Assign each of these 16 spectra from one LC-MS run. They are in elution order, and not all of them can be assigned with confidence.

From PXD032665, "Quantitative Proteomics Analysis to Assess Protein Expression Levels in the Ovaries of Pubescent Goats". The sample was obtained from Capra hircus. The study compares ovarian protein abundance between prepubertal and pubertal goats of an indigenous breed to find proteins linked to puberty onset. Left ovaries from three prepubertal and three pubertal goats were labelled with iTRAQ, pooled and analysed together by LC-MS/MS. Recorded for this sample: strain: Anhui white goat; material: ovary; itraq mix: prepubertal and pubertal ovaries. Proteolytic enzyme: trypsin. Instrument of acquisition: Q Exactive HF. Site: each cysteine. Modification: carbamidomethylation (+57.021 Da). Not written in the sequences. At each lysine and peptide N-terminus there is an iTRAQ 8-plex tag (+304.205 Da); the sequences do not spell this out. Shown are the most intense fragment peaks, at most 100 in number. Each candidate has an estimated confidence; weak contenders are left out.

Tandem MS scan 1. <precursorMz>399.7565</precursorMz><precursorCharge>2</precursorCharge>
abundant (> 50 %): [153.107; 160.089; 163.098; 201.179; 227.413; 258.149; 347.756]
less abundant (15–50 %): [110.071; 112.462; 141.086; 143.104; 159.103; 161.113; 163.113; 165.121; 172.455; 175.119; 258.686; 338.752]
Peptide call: not identified

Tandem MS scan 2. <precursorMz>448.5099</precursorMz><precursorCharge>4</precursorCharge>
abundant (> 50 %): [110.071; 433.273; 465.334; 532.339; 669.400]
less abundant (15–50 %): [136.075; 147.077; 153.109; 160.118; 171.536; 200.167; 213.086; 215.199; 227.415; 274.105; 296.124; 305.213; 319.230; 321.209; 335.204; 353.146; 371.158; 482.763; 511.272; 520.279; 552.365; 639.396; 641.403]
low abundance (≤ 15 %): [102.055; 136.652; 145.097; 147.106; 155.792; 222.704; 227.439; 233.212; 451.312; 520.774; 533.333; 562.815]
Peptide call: not identified

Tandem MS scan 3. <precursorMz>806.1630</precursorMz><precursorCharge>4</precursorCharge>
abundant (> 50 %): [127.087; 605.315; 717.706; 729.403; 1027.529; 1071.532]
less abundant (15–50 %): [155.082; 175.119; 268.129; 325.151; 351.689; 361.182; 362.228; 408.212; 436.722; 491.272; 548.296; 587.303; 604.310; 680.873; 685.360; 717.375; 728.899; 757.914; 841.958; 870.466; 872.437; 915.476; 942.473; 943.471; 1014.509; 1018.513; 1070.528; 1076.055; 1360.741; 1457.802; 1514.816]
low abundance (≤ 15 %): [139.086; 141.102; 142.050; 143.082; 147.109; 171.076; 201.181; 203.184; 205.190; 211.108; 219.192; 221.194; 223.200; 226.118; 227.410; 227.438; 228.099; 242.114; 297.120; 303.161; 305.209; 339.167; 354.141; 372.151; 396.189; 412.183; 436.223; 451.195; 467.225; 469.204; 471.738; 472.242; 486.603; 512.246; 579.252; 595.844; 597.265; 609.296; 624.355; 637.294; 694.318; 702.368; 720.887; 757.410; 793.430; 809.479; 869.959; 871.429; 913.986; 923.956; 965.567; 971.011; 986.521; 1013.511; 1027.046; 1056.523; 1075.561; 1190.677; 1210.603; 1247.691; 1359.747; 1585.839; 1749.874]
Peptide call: no peptide assigned

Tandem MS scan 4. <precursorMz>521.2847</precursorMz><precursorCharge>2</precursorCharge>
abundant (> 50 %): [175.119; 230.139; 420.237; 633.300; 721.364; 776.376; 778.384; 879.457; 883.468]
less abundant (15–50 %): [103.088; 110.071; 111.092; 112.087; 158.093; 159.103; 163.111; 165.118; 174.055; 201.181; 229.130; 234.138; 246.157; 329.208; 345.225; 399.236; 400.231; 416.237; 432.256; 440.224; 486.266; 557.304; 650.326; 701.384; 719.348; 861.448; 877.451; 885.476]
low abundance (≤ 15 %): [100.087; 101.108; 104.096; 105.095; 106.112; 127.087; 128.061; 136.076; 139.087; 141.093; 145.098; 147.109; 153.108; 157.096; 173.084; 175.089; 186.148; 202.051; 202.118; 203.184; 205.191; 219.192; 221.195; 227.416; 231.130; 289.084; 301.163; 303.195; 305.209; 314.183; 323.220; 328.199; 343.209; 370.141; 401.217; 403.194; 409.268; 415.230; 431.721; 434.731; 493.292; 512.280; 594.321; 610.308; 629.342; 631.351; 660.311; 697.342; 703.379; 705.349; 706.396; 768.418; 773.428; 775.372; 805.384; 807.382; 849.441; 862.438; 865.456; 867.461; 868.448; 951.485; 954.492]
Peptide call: SMSSVAR (50%); else anything else (50%)
Annotation: 175.12 y1; 246.16 y2; 345.23 y3; 432.26 y4; 650.33 y6; 610.31 b3; 697.34 b4; 867.46 b6; 158.09 y1-NH3; 229.13 y2-NH3; 328.20 y3-NH3; 415.23 y4-NH3; 633.30 y6-NH3; 849.44 b6-H2O; 512.28 precursor-H2O^2; 112.09 immonium R-NH3

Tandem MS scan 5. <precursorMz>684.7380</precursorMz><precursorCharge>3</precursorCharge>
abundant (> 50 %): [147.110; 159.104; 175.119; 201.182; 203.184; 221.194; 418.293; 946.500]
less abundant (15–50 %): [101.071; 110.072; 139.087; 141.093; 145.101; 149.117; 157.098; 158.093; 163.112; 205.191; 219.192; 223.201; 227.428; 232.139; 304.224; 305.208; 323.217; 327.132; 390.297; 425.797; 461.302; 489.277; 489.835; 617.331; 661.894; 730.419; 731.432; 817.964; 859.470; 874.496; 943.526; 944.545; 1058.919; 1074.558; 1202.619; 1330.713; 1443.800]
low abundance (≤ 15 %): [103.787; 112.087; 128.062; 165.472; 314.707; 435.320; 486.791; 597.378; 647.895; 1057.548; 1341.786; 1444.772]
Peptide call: LKQQSELQSQVR (99%)
Formula: C74[13C]14H154N26[15N]2O27; Mass error: -1.3 ppm
Annotation: 175.12 y1; 489.28 y4; 617.33 y5; 730.42 y6; 859.47 y7; 946.50 y8; 1074.56 y9; 1202.62 y10; 817.96 y11^2; 418.29 b1; 425.80 b2^2; 489.84 b3^2; 597.38 b5^2; 661.89 b6^2; 158.09 y1-NH3; 1057.55 y9-NH3; 390.30 a1; 101.07 immonium Q; 112.09 immonium R-NH3

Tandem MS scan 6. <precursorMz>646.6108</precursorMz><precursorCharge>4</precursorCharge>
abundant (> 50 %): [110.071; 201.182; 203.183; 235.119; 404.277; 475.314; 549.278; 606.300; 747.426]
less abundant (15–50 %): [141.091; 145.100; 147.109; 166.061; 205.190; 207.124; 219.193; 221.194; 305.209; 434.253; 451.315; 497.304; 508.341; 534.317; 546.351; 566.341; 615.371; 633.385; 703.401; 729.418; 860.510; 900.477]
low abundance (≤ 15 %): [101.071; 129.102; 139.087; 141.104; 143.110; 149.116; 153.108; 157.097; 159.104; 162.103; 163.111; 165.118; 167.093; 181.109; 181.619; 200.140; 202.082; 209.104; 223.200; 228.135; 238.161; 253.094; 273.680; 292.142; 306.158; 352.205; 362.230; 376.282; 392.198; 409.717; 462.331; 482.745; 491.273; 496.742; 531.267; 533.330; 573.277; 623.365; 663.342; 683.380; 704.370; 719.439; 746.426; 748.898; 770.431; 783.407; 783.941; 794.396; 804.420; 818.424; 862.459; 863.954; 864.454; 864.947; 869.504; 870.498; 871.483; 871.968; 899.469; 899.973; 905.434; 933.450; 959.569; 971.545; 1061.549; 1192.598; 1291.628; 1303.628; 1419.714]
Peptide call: VAASNIVQMKDDHDK (99%)
Formula: C90[13C]21H187N30[15N]3O34S; Mass error: -4.4 ppm; From protein: Proteasome subunit beta (PSMB2, A0A8C2PGZ4)
Annotation: 451.32 y1; 566.34 y2; 703.40 y3; 352.21 y3^2; 818.42 y4; 409.72 y4^2; 933.45 y5; 683.38 y6^2; 748.90 y7^2; 862.46 y9^2; 404.28 b1; 475.31 b2; 546.35 b3; 633.39 b4; 747.43 b5; 860.51 b6; 959.57 b7; 804.42 y8-NH3^2; 615.37 b4-H2O; 729.42 b5-H2O; 376.28 a1; 794.40 internal-MKDD; 101.07 immonium Q; 110.07 immonium H; 305.21 whole tag

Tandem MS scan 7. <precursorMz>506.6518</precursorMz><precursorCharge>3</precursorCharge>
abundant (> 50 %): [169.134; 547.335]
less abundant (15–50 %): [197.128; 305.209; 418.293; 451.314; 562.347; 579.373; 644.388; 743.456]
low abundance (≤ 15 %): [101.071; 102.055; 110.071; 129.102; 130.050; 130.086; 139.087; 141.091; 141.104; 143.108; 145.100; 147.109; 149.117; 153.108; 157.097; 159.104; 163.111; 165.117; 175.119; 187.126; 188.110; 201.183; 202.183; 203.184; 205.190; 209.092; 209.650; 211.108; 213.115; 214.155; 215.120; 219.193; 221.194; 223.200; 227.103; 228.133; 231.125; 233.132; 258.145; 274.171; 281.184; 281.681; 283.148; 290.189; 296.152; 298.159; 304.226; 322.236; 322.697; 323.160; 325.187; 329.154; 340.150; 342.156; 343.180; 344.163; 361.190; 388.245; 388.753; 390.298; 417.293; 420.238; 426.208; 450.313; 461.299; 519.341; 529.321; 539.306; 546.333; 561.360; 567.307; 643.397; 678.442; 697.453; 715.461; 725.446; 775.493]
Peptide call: LEPVPVQK (99%)
Formula: C56[13C]14H120N16[15N]2O18; Mass error: -6.8 ppm
Annotation: 451.31 y1; 579.37 y2; 290.19 y2^2; 678.44 y3; 775.49 y4; 418.29 b1; 547.34 b2; 644.39 b3; 743.46 b4; 561.36 y2-H2O; 562.35 y2-NH3; 281.68 y2-NH3^2; 529.32 b2-H2O; 725.45 b4-H2O; 390.30 a1; 519.34 a2; 715.46 a4; 169.13 internal-PV-CO; 197.13 internal-PV; 209.09 internal-EP-H2O; 227.10 internal-EP; 228.13 internal-VQ; 325.19 internal-PVQ; 101.07 immonium Q; 102.06 immonium E; 305.21 whole tag

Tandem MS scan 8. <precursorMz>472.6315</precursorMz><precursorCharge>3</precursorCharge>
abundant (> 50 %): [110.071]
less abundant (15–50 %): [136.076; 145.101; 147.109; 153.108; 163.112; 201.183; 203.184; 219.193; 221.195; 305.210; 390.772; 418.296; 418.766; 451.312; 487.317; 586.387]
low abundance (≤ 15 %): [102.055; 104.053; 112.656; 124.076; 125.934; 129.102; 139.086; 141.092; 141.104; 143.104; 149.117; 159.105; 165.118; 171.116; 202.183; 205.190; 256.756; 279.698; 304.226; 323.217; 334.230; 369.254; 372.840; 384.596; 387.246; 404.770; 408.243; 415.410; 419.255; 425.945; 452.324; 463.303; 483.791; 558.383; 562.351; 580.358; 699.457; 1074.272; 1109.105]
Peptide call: no confident match

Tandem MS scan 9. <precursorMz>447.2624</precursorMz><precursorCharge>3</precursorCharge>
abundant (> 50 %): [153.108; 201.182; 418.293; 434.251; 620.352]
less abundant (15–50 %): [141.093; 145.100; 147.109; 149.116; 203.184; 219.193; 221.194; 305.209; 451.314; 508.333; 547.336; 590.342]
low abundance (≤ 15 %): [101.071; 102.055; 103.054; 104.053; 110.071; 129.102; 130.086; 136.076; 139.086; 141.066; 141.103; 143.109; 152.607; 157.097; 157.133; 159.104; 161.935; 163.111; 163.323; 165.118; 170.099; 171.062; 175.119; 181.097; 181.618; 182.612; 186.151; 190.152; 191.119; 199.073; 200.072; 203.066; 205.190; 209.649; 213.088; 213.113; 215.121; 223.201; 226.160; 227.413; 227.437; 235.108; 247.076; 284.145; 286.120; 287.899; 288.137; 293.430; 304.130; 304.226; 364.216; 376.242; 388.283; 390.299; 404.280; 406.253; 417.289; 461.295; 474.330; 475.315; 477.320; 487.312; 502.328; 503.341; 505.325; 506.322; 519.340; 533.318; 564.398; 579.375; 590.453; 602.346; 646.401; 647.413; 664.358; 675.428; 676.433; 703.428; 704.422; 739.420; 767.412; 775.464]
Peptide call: no reliable match

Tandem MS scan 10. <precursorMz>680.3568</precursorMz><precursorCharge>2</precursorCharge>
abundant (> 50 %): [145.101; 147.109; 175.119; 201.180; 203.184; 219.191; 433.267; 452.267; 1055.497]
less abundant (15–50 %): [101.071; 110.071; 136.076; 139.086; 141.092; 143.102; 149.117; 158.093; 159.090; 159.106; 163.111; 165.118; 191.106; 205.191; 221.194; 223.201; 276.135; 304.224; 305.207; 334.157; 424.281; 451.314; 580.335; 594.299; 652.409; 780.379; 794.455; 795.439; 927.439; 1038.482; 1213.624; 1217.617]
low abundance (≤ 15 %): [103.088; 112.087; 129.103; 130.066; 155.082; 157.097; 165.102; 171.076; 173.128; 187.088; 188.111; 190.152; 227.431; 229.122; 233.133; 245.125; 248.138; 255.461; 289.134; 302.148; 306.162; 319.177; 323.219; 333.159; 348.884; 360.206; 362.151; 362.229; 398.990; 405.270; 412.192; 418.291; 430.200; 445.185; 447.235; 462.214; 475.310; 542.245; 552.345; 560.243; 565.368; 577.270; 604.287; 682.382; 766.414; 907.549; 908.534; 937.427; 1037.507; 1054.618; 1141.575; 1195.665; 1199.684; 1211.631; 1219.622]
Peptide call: QFWFQGSR (90%)
Formula: C57[13C]7H90N17[15N]O15; Mass error: -3.5 ppm
Annotation: 175.12 y1; 319.18 y3; 447.24 y4; 594.30 y5; 780.38 y6; 927.44 y7; 433.27 b1; 580.34 b2; 766.41 b3; 158.09 y1-NH3; 245.13 y2-NH3; 302.15 y3-NH3; 430.20 y4-NH3; 577.27 y5-NH3; 289.13 y5-NH3^2; 405.27 a1; 552.35 a2; 101.07 immonium Q; 112.09 immonium R-NH3; 159.09 immonium W

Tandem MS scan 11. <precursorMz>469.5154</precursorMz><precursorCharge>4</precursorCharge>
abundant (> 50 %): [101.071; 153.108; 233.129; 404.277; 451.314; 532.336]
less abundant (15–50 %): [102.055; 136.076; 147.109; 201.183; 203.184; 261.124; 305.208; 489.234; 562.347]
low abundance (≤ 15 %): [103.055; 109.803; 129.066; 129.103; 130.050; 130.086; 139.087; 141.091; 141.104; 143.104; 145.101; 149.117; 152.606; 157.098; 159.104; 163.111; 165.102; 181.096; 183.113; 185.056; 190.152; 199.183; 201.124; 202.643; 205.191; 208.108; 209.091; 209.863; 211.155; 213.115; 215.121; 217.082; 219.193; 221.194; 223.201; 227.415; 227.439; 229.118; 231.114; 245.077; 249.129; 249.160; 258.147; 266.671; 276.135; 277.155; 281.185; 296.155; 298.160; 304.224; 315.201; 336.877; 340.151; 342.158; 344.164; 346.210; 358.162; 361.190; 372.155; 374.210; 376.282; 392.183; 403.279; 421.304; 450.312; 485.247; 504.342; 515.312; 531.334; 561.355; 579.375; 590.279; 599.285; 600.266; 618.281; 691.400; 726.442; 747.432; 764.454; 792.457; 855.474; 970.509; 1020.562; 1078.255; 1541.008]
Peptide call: VQPYLDEFQK (99%)
Formula: C73[13C]14H135N19[15N]2O24; Mass error: -4.0 ppm
Annotation: 451.31 y1; 579.38 y2; 726.44 y3; 855.47 y4; 970.51 y5; 404.28 b1; 532.34 b2; 792.46 b4; 1020.56 b6; 562.35 y2-NH3; 515.31 b2-NH3; 376.28 a1; 504.34 a2; 764.45 a4; 489.23 internal-PYLD; 101.07 immonium Q; 102.06 immonium E; 136.08 immonium Y; 305.21 whole tag

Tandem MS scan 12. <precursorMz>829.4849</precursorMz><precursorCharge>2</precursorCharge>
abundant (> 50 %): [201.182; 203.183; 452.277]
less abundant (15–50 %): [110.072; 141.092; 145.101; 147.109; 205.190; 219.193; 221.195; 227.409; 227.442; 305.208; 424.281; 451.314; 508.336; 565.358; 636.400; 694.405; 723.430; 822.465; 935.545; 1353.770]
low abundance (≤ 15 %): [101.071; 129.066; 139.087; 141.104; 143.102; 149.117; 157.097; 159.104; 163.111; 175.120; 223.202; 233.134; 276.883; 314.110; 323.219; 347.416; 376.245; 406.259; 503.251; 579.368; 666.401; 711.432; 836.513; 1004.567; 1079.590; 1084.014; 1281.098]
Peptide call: FLEQLSGAGK (99%)
Formula: C61[13C]14H124N18[15N]2O21; Mass error: -6.5 ppm
Annotation: 451.31 y1; 508.34 y2; 579.37 y3; 636.40 y4; 723.43 y5; 836.51 y6; 452.28 b1; 565.36 b2; 694.41 b3; 822.47 b4; 935.55 b5; 1079.59 b7; 1004.57 b6-H2O; 424.28 a1; 666.40 a3; 129.07 internal-GA; 101.07 immonium Q; 305.21 whole tag

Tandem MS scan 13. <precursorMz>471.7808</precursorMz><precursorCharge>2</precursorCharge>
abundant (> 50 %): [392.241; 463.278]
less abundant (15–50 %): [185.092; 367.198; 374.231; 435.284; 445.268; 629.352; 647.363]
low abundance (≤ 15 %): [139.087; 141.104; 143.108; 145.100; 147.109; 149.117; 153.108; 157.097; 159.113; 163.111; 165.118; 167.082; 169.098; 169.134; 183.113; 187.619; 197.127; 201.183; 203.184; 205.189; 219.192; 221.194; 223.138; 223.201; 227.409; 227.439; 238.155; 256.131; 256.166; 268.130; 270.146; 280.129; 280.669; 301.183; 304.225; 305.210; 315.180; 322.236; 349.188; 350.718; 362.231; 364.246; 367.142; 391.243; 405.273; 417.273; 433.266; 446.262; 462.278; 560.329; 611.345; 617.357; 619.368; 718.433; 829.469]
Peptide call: no confident match

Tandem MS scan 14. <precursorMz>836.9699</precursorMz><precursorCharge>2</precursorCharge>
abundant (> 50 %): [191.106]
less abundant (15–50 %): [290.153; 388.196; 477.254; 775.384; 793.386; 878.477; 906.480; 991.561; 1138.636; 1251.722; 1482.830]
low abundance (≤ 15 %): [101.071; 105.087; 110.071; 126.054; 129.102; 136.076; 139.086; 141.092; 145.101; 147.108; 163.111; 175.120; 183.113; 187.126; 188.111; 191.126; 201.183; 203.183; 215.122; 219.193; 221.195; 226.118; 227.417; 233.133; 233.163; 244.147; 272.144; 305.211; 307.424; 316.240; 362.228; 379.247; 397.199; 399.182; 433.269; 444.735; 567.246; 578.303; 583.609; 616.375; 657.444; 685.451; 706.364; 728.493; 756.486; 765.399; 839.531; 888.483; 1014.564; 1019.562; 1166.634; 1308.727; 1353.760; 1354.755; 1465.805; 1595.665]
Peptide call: no reliable match

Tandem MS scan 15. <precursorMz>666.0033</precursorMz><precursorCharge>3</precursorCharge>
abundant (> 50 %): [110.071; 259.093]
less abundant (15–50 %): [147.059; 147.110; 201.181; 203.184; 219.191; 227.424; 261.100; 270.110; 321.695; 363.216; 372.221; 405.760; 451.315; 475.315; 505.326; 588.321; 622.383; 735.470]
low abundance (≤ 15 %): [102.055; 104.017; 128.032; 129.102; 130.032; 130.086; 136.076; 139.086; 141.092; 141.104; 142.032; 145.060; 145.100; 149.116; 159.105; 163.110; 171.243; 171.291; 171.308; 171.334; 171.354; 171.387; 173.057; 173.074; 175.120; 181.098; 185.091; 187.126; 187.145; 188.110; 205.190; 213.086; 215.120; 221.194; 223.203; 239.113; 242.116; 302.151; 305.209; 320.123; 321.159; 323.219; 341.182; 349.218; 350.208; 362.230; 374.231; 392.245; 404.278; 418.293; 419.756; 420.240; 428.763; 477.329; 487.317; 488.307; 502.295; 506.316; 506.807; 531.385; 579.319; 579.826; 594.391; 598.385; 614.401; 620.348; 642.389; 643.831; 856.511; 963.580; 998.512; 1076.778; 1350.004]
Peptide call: unassigned

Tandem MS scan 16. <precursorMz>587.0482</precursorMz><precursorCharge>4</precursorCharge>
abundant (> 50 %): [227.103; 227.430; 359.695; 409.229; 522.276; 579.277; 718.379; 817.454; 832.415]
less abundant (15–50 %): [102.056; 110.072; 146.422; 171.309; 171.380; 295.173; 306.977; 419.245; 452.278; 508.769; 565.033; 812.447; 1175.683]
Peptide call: FHEVPELEPMGPVCPFR (99%)
Formula: C100[13C]7H161N26[15N]O28S2; Mass error: -0.6 ppm
Annotation: 419.25 y3; 579.28 y4; 832.42 y7; 452.28 b1; 295.17 b2^2; 718.38 b3; 359.70 b3^2; 817.45 b4; 409.23 b4^2; 522.28 b6^2; 227.10 internal-PE; 102.06 immonium E; 110.07 immonium H